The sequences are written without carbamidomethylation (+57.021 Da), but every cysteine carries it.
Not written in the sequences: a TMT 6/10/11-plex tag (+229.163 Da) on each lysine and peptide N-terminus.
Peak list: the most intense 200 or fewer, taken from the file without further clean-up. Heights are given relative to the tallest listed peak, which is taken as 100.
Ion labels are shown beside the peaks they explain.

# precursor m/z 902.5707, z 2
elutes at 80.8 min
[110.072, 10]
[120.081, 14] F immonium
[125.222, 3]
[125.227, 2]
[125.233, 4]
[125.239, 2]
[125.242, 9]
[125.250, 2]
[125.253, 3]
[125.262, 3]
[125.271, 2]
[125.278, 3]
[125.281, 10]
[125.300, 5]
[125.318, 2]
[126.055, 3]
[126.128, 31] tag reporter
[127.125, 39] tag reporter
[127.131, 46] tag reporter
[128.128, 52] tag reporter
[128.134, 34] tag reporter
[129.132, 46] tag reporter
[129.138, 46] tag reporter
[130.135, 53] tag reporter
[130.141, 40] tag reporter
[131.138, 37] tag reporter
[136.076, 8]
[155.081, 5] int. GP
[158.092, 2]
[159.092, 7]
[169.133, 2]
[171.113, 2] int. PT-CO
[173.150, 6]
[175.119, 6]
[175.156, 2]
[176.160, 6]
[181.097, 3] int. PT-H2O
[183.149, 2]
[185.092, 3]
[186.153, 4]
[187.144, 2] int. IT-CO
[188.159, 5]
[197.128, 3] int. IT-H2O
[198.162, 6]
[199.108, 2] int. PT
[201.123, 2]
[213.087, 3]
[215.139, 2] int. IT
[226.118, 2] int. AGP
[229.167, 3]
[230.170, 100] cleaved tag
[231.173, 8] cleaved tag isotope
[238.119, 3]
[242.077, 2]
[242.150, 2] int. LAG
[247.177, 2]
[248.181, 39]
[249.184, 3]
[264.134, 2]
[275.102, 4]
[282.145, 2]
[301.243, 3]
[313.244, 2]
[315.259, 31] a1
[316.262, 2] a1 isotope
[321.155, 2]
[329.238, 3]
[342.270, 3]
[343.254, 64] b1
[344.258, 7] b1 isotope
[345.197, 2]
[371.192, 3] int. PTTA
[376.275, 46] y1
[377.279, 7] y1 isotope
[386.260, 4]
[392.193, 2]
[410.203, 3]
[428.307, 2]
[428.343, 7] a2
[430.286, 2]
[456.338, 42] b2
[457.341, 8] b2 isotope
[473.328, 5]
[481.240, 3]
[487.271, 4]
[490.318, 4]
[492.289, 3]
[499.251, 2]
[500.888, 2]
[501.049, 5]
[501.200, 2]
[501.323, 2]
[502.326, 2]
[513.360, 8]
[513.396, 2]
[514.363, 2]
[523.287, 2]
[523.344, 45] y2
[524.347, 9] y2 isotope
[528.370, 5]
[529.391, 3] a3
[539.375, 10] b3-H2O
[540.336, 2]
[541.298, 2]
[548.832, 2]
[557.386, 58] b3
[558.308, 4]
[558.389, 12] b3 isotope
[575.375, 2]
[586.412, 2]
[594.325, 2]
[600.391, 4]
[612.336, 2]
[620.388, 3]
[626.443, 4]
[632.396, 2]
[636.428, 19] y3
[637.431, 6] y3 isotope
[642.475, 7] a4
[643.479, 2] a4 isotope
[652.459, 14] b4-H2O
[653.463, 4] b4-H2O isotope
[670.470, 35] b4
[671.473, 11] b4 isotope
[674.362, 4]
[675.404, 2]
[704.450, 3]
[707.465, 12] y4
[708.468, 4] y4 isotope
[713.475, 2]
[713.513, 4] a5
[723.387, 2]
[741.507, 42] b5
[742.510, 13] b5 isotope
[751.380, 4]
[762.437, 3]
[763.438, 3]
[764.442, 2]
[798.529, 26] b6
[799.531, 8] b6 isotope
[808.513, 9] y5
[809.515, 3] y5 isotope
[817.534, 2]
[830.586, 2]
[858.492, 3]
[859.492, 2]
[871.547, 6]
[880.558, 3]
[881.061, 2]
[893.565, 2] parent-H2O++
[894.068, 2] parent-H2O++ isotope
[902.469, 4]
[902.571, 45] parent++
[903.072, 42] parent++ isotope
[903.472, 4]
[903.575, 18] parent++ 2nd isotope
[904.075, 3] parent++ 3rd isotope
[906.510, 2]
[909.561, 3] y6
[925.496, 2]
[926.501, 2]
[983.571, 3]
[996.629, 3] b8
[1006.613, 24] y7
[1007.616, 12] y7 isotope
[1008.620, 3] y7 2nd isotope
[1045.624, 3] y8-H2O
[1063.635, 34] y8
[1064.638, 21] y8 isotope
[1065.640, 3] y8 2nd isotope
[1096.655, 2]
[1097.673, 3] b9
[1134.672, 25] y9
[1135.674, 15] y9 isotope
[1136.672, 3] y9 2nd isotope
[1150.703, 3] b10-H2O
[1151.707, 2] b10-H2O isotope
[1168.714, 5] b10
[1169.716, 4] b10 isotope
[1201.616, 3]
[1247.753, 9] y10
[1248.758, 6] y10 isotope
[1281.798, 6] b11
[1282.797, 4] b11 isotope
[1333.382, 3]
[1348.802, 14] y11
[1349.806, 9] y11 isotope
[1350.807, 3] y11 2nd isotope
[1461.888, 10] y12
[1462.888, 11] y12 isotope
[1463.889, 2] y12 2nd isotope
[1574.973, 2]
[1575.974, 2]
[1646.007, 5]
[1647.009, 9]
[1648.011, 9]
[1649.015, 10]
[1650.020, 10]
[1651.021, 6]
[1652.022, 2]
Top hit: IITLAGPTTAIFK, probability 0.99
PTMs: only the fixed ones; Formula: C80[13C]8H148N16[15N]2O21; Mass error: -0.4 ppm; Bond coverage: 12 of 12; Precursor neutral mass: 1803.127 Da; Residues the ladder does not order: none

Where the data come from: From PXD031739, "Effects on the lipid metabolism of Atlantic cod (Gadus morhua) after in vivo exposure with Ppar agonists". The sample originates from Gadus morhua. Recorded for this sample: material: liver. Peptides were generated by digestion with trypsin. Mass spectrometer Q Exactive, fragmentation HCD.